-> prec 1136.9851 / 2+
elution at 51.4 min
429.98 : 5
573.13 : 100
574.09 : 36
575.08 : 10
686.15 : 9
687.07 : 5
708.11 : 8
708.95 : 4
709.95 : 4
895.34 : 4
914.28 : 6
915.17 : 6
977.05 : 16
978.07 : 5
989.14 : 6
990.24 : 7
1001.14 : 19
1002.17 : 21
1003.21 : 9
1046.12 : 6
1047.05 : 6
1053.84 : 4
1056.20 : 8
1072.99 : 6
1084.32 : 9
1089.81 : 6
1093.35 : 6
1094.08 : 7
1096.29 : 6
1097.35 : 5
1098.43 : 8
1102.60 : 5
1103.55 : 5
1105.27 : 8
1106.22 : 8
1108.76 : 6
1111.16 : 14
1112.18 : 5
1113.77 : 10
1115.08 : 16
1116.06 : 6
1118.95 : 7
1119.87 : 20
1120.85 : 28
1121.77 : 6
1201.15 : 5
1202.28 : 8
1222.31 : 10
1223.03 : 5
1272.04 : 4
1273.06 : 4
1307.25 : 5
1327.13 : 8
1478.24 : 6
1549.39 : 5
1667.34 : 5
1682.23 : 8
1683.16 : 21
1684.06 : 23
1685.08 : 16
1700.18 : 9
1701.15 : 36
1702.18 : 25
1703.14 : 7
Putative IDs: {"EC(+57.02)QC(+57.02)FAM(+15.99)ESISNNIPSVDR": "good"}
PTMs: carbamidomethylation on C2, carbamidomethylation on C4 and oxidation on M7
Molecular formula: C91H145N27O35S3
Calculated mass: 2271.9559 Da
Mass error: -0.1 ppm
Share of listed intensity explained: 26%
Bonds covered: 4 of 18
Neutral mass: 2271.956 Da
Annotation:
mz,ion
573.13,y5
574.09,y5 M+1
686.15,y6
708.11,b5-NH3
708.95,b5-NH3 M+1
914.28,y8
1001.14,y9
1096.29,y10-H2O

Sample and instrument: The digesting enzyme was trypsin. These are CID spectra. Expect fragment mass errors of up to 0.5 m/z.